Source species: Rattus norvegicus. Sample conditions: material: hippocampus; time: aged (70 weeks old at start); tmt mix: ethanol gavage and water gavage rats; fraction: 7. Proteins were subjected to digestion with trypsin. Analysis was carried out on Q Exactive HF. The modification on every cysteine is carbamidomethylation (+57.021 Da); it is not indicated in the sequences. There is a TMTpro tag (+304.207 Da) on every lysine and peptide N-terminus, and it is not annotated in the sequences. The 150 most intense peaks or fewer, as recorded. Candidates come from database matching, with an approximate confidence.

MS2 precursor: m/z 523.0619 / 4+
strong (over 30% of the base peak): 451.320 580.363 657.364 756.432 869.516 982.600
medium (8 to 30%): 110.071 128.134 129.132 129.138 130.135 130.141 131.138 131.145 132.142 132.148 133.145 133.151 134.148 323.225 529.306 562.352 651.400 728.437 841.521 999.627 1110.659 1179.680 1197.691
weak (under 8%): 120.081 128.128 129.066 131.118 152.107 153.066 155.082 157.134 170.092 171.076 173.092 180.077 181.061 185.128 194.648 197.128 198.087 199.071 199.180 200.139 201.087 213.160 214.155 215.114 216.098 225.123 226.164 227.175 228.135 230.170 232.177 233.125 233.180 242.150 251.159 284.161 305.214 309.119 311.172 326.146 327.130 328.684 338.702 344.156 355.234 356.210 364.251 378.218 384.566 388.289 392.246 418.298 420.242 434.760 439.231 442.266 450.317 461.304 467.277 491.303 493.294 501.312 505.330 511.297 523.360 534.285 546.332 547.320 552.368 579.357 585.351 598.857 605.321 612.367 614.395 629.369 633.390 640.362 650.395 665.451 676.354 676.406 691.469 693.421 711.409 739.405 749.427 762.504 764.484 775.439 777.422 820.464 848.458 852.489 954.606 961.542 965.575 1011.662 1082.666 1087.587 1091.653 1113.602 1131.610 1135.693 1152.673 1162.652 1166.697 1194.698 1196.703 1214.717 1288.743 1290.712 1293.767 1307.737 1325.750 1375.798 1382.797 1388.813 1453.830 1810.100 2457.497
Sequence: SHQVLLQSQLAEK, 99%
Modified residues: only the fixed ones
Elemental formula: C80[13C]14H159N21[15N]4O27
Theoretical neutral mass: 2088.2188 Da
Mass error: -0.2 ppm
Intensity explained: 84%
Bond coverage: 12 of 12
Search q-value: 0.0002
Protein: General vesicular transport factor p115 (Uso1, P41542)
Residues: 744-756
Taxon: Rattus norvegicus
Order taken from the database: none
Matched peaks:
- immonium H, 110.071
- tag reporter, 128.128
- tag reporter, 128.134
- tag reporter, 129.132
- tag reporter, 129.138
- tag reporter, 130.135
- tag reporter, 130.141
- tag reporter, 131.138
- tag reporter, 131.145
- tag reporter, 132.142
- tag reporter, 132.148
- tag reporter, 133.145
- tag reporter, 133.151
- tag reporter, 134.148
- int(LA-28), 157.134
- int(AE-28), 173.092
- int(LA), 185.128
- int(QS-18), 198.087
- int(LL-28), 199.180
- int(QV-28), 200.139
- int(AE), 201.087
- int(VL), 213.160
- int(LQ-28), 214.155
- int(QS), 216.098
- y(1)^2, 226.164
- int(LL), 227.175
- int(QV), 228.135
- int(LQ), 242.150
- cleaved tag, 305.214
- int(QSQ-18), 326.146
- int(QSQ), 344.156
- int(LLQ), 355.234
- a(1), 364.251
- b(1), 392.246
- int(LLQS), 442.266
- y(1), 451.320
- a(2), 501.312
- b(2)-18, 511.297
- b(2), 529.306
- b(7)-17^2, 547.320
- y(2)-18, 562.352
- y(2), 580.363
- a(3), 629.369
- y(3)-18, 633.390
- y(3), 651.400
- b(3), 657.364
- b(10)-17^2, 711.409
- a(4), 728.437
- b(4)-17, 739.405
- b(4), 756.432
- y(4), 764.484
- a(5), 841.521
- b(5)-17, 852.489
- b(5), 869.516
- a(6), 954.606
- b(6)-17, 965.575
- b(6), 982.600
- a(7), 1082.666
- b(7), 1110.659
- b(8)-18, 1179.680
- b(8), 1197.691
- b(9)-18, 1307.737
- b(9), 1325.750